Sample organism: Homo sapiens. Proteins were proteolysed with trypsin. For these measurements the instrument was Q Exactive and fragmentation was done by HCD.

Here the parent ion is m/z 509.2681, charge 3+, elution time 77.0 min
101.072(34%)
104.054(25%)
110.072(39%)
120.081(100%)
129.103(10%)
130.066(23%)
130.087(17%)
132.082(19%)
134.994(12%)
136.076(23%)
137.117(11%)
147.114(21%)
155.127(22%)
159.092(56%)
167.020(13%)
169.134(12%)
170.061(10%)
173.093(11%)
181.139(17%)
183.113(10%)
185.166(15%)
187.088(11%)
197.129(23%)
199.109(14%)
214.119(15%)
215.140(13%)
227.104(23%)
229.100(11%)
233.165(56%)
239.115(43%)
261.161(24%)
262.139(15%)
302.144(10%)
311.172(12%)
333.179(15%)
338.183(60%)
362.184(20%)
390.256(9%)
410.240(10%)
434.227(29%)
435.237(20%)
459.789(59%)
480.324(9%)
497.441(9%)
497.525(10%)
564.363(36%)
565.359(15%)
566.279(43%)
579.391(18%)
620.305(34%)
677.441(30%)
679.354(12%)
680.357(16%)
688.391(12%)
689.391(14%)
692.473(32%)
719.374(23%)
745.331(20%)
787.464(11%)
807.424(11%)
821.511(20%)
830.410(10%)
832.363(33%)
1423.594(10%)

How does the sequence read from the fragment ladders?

Precursor (3+) at m/z 509.2681: neutral mass 1524.782 Da.

Reading from the C-terminal end, the y series starts at water plus a proton (19.018):
y1 147.114: +128.096 = K
y2 262.139: +115.025 = D
y3 333.179: +71.040 = A
y4 434.227: +101.048 = T
y5 620.305: +186.078 = W
y6 719.374: +99.069 = V
From the last y ion up to MH+: 806.42 = a gap that this step does not resolve

For the b series, read from the N-terminus and start from a proton (1.007):
b2 239.115: +238.108 = a gap that could be H + T
b3 338.183: +99.068 = V
b4 435.237: +97.054 = P
b5 566.279: +131.042 = M
b6 679.354: +113.075 = L/I
b7 807.424: +128.070 = Q

Putting the steps together: <gap 238.108>VPMLQVWTADK. This is not a full sequence. Each L may be isoleucine.

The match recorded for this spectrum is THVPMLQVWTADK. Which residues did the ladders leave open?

- TH: calculated 238.107, observed 238.108
The whole peptide comes to 1524.776 Da, against 1524.782 measured.

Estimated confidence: high, 99%
Fragment ions:
m/z 338.183: b3
m/z 159.092: imm W
m/z 239.115: b2
m/z 566.279: b5
m/z 110.072: imm H
m/z 620.305: y5
m/z 101.072: imm Q
m/z 434.227: y4
m/z 104.054: imm M
m/z 719.374: y6
m/z 147.114: y1
m/z 435.237: b4
m/z 130.087: y1-NH3
m/z 333.179: y3
m/z 262.139: y2
m/z 679.354: b6
m/z 807.424: b7
m/z 129.103: y1-H2O
m/z 830.410: y7-NH3
m/z 302.144: y5-NH3^2+